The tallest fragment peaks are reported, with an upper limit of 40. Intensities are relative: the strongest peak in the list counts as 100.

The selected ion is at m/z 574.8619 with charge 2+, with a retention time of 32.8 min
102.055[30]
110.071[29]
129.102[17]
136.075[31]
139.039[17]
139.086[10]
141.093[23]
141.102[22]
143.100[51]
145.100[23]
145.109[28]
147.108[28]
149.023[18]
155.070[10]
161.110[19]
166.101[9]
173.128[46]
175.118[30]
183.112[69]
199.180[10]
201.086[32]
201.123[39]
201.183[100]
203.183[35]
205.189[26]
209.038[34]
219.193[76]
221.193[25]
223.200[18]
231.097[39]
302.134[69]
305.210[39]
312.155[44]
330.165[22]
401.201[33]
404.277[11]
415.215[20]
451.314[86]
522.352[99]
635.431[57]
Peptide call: (ac)-MARLIAK(itraq8)
How sure: very likely
Molecular formula: C44[13C]7H93N14[15N]O12S
Calculated mass: 1147.7054 Da
Matched intensity: 19%
Cleavages seen: 4 of 6
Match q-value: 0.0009
Measured neutral mass: 1147.709 Da
Interpreted peaks:
451.314 → y_1
522.352 → y_2
635.431 → y_3
401.201 → b_3

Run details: Protein cleavage by trypsin. Data were collected with HCD fragmentation on Q Exactive HF.